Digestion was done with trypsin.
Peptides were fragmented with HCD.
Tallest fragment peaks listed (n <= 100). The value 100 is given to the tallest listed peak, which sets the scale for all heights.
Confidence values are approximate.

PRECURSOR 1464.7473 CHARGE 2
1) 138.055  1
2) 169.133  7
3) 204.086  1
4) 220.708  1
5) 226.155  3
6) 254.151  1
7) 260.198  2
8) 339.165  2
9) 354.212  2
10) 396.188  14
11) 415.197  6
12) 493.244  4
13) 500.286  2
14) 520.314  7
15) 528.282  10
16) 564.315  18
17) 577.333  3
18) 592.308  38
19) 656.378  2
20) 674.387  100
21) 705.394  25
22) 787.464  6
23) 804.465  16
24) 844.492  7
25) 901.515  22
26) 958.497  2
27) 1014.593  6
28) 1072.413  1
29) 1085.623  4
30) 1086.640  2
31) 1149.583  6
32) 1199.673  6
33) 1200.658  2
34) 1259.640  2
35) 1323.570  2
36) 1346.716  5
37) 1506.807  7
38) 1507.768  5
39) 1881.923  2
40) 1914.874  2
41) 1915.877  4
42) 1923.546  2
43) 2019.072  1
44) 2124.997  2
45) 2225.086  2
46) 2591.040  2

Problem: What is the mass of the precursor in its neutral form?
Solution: By the relation M = (m/z − 1.00728) × 2, M is 2927.480 Da.

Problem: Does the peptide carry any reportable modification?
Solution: Yes. Reportable: cyclisation to pyroglutamate on the N-terminus, carbamidomethylation on C12 and carbamidomethylation on C14.

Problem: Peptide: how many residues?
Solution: A total of 27 residues.

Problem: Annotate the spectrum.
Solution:
| m/z | ion |
|---|---|
| 260.198 | y2 |
| 520.314 | y4 |
| 577.333 | y5 |
| 674.387 | y6 |
| 787.464 | y7 |
| 844.492 | y8 |
| 901.515 | y9 |
| 1014.593 | y10 |
| 1085.623 | y11 |
| 1199.673 | y12 |
| 1506.807 | y14 |
| 2124.997 | y19 |
| 339.165 | b3 |
| 396.188 | b4 |
| 493.244 | b5 |
| 592.308 | b6 |
| 705.394 | b7 |
| 804.465 | b8 |
| 1149.583 | b11 |
| 1914.874 | b17 |
| 564.315 | a6 |
| 254.151 | GPV internal |
| 415.197 | PGPY internal |
| 528.282 | PGPYI internal |

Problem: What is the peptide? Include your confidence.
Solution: [Gln->pyro-Glu]-QVQGPVLVEDTC[Carbamidomethyl]LC[Carbamidomethyl]FNALGGLPGPYIK - 0.90

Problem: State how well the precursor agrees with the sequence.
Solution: The calculated value is m/z 1464.7353, and the resulting error is +8.2 ppm.